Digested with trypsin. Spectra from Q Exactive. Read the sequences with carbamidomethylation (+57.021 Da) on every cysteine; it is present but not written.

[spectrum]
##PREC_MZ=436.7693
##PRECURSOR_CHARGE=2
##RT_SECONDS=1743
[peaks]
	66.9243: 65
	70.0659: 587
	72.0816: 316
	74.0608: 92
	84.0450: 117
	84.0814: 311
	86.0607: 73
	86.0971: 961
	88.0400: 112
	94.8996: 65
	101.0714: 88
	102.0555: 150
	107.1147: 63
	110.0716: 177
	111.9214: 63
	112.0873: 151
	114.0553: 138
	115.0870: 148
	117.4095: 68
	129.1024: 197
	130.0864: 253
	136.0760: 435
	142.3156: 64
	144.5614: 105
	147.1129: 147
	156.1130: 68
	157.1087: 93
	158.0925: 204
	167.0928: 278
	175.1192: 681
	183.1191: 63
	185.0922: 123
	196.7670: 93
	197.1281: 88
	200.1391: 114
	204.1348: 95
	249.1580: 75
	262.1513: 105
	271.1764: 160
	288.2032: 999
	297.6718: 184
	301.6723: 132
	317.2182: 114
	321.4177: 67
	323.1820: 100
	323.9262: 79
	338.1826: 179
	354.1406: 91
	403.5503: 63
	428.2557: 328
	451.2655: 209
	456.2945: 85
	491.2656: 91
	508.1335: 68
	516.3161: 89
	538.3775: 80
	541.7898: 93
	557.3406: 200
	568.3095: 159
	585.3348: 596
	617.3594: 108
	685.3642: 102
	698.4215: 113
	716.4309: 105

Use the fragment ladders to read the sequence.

The precursor has m/z 436.7693 and charge 2+, which gives a neutral mass of 871.524 Da.

y series from the C-terminal end, starting value H2O + H+ (19.018):
y1 175.1192: +156.1014 = R
y2 288.2032: +113.0840 = L/I
y ion 617.3594: +329.1562 = residues left unassigned
y ion 716.4309: +99.0715 = V
From the last y ion to the intact peptide (MH+): 156.10 = R

From the N-terminus, the b series, with one proton (1.007) as its origin:
b ion 456.2945: +455.2872 = residues left unassigned
b ion 585.3348: +129.0403 = E
b ion 698.4215: +113.0867 = L/I
The last b ion falls 156.10 short of MH+ minus water, which corresponds to R

Given the precursor mass, the b ion at 456.2945 and the y ion at 617.3594 break bonds that are 200.12 apart: a gap, perhaps L/I + S, or T + V

These steps get as far as RV<200.12>ELR, leaving the gaps open. Leu and Ile weigh the same, so both are written L.

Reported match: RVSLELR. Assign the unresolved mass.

200.12: SL, 200.116 by calculation
Its calculated mass is 871.524 Da, and the precursor gives 871.524.

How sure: confident, 98%
Ions assigned: 72.08 [immonium V]; 84.05 [immonium E-H2O]; 86.10 [immonium L/I]; 102.06 [immonium E]; 112.09 [immonium R-NH3]; 157.11 [y1-H2O]; 158.09 [y1-NH3]; 175.12 [y1]; 271.18 [y2-NH3]; 288.20 [y2]; 428.26 [p-NH3²⁺]; 456.29 [b4]; 557.34 [a5]; 568.31 [b5-NH3]; 585.33 [b5]; 617.36 [y5]; 698.42 [b6]; 716.43 [y6]